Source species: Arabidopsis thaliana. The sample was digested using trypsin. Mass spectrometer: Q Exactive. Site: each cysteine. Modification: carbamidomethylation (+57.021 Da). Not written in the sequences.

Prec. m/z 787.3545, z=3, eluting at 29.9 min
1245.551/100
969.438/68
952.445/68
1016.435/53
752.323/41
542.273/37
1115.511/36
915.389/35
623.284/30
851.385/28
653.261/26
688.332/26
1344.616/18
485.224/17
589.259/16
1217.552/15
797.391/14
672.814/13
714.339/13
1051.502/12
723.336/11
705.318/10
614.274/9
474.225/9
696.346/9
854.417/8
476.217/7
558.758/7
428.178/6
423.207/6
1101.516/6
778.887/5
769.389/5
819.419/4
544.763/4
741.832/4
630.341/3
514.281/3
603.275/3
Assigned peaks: 423.21 y_3; 428.18 int(PGTGD); 476.22 b_10-H2O(2+); 485.22 b_10(2+); 542.27 b_5; 558.76 b_11(2+); 589.26 y_5-CH4SO; 614.27 b_12-H2O(2+); 623.28 b_12(2+); 653.26 y_5; 672.81 b_13(2+); 688.33 y_6-CH4SO; 696.35 b_7; 714.34 b_14-H2O(2+); 723.34 b_14(2+); 752.32 y_6; 797.39 b_8; 851.39 y_7-CH4SO; 854.42 b_9; 915.39 y_7; 952.45 y_8-CH4SO; 969.44 b_10; 1016.44 y_8; 1051.50 y_9-CH4SO; 1115.51 y_9; 1217.55 a_12; 1245.55 b_12; 1344.62 b_13
Best hit: RPSSNPGTGDFEVTYVDDTM[Oxidation]R, 99%
Mods: oxidation on M20; Chemical formula: C98H150N28O38S; Monoisotopic mass: 2359.0387 Da; Matched intensity: 93%; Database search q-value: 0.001; Observed mass: 2359.042 Da; Peptide ends: one end was not made by the enzyme